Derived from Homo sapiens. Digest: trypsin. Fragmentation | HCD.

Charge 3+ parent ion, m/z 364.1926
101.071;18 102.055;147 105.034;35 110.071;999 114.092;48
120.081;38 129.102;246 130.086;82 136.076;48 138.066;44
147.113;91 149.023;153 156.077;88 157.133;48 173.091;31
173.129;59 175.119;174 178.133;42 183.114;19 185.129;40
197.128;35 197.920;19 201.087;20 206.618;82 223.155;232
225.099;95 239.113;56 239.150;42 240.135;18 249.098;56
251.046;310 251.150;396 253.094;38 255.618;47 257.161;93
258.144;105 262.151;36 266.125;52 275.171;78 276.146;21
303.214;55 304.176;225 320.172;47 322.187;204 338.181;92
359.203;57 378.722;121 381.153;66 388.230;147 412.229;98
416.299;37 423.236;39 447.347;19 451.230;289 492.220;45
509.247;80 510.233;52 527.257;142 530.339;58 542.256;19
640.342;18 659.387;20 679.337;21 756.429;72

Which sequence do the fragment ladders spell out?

In neutral form, the 3+ precursor at m/z 364.1926 has a mass of 1089.556 Da.

Reading the y ions from the C-terminus, with water plus a proton (19.018) as the start:
y1 147.113: +128.095 = K
y2 275.171: +128.058 = Q
y3 412.229: +137.058 = H
y4 527.257: +115.028 = a mass that would fit D
y5 640.342: +113.085 = L/I
Remainder from the last y ion to MH+: 450.22 = an open gap

b series read N-terminus first; origin at a proton (1.007):
b2 251.150: +250.143 = a mass that would fit H + L/I
b3 322.187: +71.037 = A
b4 451.230: +129.043 = E
b6 679.337: +228.107 = a mass that would fit D + L/I, or E + V, or M + P
End of the b ladder to MH+ - H2O: 393.22 = an open gap

That gives <250.143>AEL<115.028>HQK; these steps do not settle the rest. I and L are not distinguished.

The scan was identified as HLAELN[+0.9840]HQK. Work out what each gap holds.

250.143 Da is HL, whose residues add up to 250.143.
115.028 Da is N[+0.9840], whose residues add up to 115.027.
Its calculated mass is 1089.557 Da, and the precursor gives 1089.556.

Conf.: 99%
Identified fragments:
101.071  Q immonium
102.055  E immonium
110.071  H immonium
129.102  y1-H2O
130.086  y1-NH3
147.113  y1
157.133  int. LA-CO
173.091  int. AE-CO
185.129  int. LA
201.087  int. AE
206.618  y3^2
223.155  a2
225.099  int. N[+0.9840]H-CO
251.150  b2
253.094  int. N[+0.9840]H
255.618  y4-NH3^2
257.161  y2-H2O
258.144  y2-NH3
266.125  int. HQ
275.171  y2
304.176  b3-H2O
322.187  b3
381.153  int. N[+0.9840]HQ
412.229  y3
423.236  a4
451.230  b4
509.247  y4-H2O
510.233  y4-NH3
527.257  y4
640.342  y5
679.337  b6